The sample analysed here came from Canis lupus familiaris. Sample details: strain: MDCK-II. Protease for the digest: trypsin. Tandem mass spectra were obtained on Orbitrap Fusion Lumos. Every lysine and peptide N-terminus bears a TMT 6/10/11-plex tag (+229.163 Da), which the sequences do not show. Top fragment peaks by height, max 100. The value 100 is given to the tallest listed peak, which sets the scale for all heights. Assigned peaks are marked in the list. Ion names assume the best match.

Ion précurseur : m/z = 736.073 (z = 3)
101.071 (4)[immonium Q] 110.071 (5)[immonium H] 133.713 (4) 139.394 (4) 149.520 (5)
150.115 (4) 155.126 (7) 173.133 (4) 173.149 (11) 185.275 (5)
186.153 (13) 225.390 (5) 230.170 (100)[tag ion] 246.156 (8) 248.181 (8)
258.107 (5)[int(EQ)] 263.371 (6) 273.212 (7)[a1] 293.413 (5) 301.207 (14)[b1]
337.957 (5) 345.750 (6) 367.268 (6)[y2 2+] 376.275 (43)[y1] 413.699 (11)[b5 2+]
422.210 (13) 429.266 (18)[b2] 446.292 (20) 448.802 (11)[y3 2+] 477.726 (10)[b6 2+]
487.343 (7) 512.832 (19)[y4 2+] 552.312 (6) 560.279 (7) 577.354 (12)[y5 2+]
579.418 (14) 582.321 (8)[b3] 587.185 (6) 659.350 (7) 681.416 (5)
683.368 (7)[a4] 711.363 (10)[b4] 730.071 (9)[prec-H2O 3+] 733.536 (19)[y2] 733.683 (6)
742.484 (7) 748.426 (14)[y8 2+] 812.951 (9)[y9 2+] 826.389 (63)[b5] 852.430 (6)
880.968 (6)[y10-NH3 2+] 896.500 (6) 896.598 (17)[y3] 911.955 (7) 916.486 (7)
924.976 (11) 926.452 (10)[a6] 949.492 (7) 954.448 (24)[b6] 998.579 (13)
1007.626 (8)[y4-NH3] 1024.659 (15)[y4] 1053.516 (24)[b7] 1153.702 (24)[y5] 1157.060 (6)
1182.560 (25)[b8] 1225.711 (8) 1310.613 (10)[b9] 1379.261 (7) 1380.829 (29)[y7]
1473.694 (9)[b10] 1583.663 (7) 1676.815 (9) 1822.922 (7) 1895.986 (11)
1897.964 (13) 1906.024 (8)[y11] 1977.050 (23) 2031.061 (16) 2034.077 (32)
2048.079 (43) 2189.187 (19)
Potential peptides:
1. AQH[Oxidation]EDQVEQYKK: 0.90
PTMs: oxidation on H3
Monoisotopic mass: 2205.1998 Da
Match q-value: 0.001
Protein: Prelamin-A/C (LMNA, A0A8C0TCD0)
Organism: Canis lupus
Stretches of unproven order: none